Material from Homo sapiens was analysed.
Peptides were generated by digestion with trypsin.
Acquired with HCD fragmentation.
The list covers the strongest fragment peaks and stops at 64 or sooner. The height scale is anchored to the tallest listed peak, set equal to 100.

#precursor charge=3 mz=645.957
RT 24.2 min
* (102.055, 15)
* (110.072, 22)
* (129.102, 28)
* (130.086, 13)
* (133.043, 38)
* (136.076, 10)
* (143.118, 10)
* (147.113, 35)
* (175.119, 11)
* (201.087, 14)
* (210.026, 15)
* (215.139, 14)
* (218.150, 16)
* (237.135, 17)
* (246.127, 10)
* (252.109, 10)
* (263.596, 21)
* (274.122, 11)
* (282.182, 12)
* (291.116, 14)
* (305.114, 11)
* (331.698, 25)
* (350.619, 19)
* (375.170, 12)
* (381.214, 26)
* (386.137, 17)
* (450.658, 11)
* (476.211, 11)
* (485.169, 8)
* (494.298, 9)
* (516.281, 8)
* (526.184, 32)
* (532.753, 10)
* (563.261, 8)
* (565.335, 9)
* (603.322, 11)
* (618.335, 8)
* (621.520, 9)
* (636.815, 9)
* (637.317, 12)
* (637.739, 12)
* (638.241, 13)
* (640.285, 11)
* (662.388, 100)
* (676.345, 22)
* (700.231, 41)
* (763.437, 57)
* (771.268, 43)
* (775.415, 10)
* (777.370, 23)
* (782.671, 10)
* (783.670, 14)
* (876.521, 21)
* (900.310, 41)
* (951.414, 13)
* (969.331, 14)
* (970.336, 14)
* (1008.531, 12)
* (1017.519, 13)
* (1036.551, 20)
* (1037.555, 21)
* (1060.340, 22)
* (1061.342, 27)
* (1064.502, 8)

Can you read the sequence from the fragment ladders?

The precursor m/z of 645.957 at charge 3+ translates to a neutral mass of 1934.849 Da.

y series | from C-terminus | start H2O + H+ (19.018):
y1 147.113: +128.095 = K
y2 218.150: +71.037 = A
y3 381.214: +163.064 = Y
y4 494.298: +113.084 = L/I
y5 565.335: +71.037 = A
y6 662.388: +97.053 = P
y7 763.437: +101.049 = T
y8 876.521: +113.084 = L/I
y9 1036.551: +160.030 = C(+57.02)
Step from the final y ion to the whole peptide (MH+): 899.31 = an unread stretch

b series, N-terminal end first, starting from the mass of a proton (1.007):
b ion 700.231: +699.224 = an unread stretch
b ion 771.268: +71.037 = A
b ion 900.310: +129.042 = E
b ion 1060.340: +160.030 = C(+57.02)

Reading, N- to C-terminus: [699.224 Da]AEC[Carbamidomethyl]LTPALYAK (unresolved stretches are given as masses). L stands for leucine or isoleucine, which have the same mass.

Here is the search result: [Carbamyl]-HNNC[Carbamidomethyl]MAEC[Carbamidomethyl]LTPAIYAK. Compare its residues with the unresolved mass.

[Carbamyl]-HNNC[Carbamidomethyl]M accounts for the 699.224 gap (calc. 699.222).
The whole peptide comes to 1934.844 Da, against 1934.849 measured.

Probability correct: 0.99
Interpreted peaks: E immonium 102.055, H immonium 110.072, y1-H2O 129.102, y1-NH3 130.086, C(cam) immonium 133.043, Y immonium 136.076, y1 147.113, int. AE 201.087, int. LT 215.139, y2 218.150, int. C[Carbamidomethyl]L-CO 246.127, int. C[Carbamidomethyl]L 274.122, int. PAI 282.182, y6²⁺ 331.698, b5²⁺ 350.619, int. C[Carbamidomethyl]LT 375.170, y3 381.214, b6²⁺ 386.137, b7²⁺ 450.658, y4 494.298, int. PAIYA 516.281, y5 565.335, b10²⁺ 637.739, b10²⁺ M+1 638.241, precursor-NH3³⁺ 640.285, y6 662.388, b5 700.231, y7 763.437, b6 771.268, y8 876.521, b7 900.310, y9 1036.551, y9 M+1 1037.555, b8 1060.340, b8 M+1 1061.342